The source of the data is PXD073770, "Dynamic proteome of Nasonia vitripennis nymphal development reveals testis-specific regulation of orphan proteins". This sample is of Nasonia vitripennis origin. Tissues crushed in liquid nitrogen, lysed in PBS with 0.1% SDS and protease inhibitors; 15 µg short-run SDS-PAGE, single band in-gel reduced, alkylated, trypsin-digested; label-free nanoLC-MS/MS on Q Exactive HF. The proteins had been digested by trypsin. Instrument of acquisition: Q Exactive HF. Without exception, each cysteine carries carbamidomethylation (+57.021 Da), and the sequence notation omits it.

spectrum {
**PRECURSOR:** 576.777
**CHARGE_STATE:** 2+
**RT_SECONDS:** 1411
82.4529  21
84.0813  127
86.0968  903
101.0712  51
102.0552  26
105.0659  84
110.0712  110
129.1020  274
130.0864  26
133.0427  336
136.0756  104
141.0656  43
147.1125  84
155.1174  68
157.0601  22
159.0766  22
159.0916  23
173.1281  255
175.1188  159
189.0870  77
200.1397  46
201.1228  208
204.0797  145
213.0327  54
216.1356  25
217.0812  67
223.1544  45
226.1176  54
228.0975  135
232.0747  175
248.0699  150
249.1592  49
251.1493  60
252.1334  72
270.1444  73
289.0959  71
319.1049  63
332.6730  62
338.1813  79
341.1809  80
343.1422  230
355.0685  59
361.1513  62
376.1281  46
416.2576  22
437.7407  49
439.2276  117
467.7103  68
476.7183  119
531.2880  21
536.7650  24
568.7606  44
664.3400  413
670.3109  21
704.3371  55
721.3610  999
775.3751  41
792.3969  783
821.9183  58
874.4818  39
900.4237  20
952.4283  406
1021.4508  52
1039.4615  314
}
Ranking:
#1 ISCAGPQTYR | 99%
Mods: only the fixed ones; Chemical formula: C48H77N15O16S; Theoretical neutral mass: 1151.5393 Da; Explained intensity: 76%; Cleavages seen: 8 of 9; Neutral mass: 1151.539 Da; Residues whose order the peaks leave open: P6-Q7
Peak assignments:
721.36  y6
86.10  immonium L/I
792.40  y7
664.34  y5
952.43  y8
133.04  immonium C(cam)
1039.46  y9
173.13  a2
343.14  b3-H2O
201.12  b2
232.07  int(CA)
175.12  y1
248.07  int(SC)
204.08  int(CA-CO)
476.72  y8++
439.23  y3
136.08  immonium Y
338.18  y2
289.10  int(CAG)
467.71  y8-H2O++
319.10  int(SCA)
361.15  b3
332.67  y5++
704.34  y6-NH3
226.12  int(PQ)
1021.45  y9-H2O
101.07  immonium Q
376.13  int(SCAG)
775.38  y7-NH3